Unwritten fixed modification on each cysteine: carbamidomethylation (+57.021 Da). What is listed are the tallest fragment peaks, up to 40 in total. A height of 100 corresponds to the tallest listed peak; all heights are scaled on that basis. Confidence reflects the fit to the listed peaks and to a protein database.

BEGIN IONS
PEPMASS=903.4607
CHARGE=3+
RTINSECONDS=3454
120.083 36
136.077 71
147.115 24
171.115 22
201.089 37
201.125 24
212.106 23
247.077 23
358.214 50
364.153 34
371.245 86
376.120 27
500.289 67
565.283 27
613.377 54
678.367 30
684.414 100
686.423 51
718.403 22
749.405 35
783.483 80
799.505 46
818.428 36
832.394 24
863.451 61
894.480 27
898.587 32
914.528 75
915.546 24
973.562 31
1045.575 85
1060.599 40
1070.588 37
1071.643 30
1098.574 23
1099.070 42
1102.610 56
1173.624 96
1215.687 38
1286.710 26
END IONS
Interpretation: EHQGIIANPNCSTIQMMVALEPVR
Match confidence: 0.99
PTMs: only the fixed ones | Chemical formula: C114H190N34O36S3 | Calculated monoisotopic mass: 2707.3244 Da | Matched intensity: 49% | Cleavages seen: 13 of 23 | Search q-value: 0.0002 | Protein: Aspartate-semialdehyde dehydrogenase (asd, A0AAW9JXM8) | Residues: 119-142 | Organism: Carnobacterium maltaromaticum | Residues the ladder does not order: E1-I5, P9-T13, P22-R24
Matched peaks:
371.245 → y3 +PVR
500.289 → y4 +E
613.377 → y5 +L
684.414 → y6 +A
783.483 → y7 +V
914.528 → y8 +M
1045.575 → y9 +M
1173.624 → y10 +Q
1286.710 → y11 +I
565.283 → b5
678.367 → b6 +I
749.405 → b7 +A
863.451 → b8 +N
171.115 → int GI
212.106 → int NP

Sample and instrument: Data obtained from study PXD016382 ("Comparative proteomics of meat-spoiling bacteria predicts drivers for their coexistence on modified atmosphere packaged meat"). Cells lysed in 8 M urea by bead beating, reduced (DTT), alkylated (chloroacetamide), trypsin digested, desalted; nanoLC C18 50 min gradient on Q Exactive HF-X, DDA, HCD, positive mode, label-free quantification. Conditions of this sample: material: bacterial cells; medium: meat simulation medium; time: exponential growth phase. The proteins underwent trypsin digestion. Instrument and fragmentation method: Q Exactive HF-X, HCD.